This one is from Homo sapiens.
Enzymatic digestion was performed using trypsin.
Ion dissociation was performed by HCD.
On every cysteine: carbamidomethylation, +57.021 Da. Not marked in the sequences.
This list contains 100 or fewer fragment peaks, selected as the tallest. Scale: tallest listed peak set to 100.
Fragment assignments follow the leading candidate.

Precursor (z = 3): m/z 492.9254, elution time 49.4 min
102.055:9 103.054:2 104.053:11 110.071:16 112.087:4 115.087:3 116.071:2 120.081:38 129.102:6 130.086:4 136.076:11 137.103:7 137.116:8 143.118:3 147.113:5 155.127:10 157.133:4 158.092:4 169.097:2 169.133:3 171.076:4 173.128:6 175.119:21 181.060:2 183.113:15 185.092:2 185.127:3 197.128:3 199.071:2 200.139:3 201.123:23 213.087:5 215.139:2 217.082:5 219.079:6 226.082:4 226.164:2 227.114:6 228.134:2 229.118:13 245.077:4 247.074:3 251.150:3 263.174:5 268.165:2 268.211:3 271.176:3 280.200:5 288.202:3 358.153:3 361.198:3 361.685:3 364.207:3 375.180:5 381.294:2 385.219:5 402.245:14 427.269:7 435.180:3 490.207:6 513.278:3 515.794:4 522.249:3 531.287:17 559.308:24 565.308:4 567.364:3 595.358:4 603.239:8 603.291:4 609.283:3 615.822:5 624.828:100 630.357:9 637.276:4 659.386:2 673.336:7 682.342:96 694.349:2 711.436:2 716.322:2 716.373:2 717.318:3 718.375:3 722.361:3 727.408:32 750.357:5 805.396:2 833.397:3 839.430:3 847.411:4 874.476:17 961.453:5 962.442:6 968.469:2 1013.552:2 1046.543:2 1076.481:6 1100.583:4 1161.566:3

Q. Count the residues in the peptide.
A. 12 amino acid residues.

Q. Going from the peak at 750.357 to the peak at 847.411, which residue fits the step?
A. A difference of 97.054 is observed; it matches proline (P), residue mass 97.053.

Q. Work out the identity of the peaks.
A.
- y1 +R, 175.119
- y2 +I, 288.202
- y3 +N, 402.245
- y4 +E, 531.287
- y5 +V, 630.357
- y6 +P, 727.408
- y6²⁺, 364.207
- y7 +F, 874.476
- y8²⁺ +R, 515.794
- y9²⁺ +S, 559.308
- y10²⁺ +M, 624.828
- y11²⁺ +D, 682.342
- b2 +LD, 229.118
- b5 +MSR, 603.291
- b6 +F, 750.357
- b7 +P, 847.411
- y1-NH3, 158.092
- y2-NH3, 271.176
- y3-NH3, 385.219
- y4-H2O, 513.278
- y8-NH3, 1013.552
- y9-NH3, 1100.583
- y10-H2O²⁺, 615.822
- y11-H2O²⁺, 673.336
- a2, 201.123
- a6, 722.361
- internal PV-CO, 169.133
- internal PV, 197.128
- internal NI-CO, 200.139
- internal MS, 219.079
- internal NI, 228.134
- internal DM, 247.074
- internal MSR, 375.180
- internal DMSR, 490.207
- internal MSRF, 522.249
- immonium E, 102.055
- immonium M, 104.053
- immonium R-NH3, 112.087
- immonium F, 120.081

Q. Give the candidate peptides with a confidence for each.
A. LDMSRFPVENIR (0.99)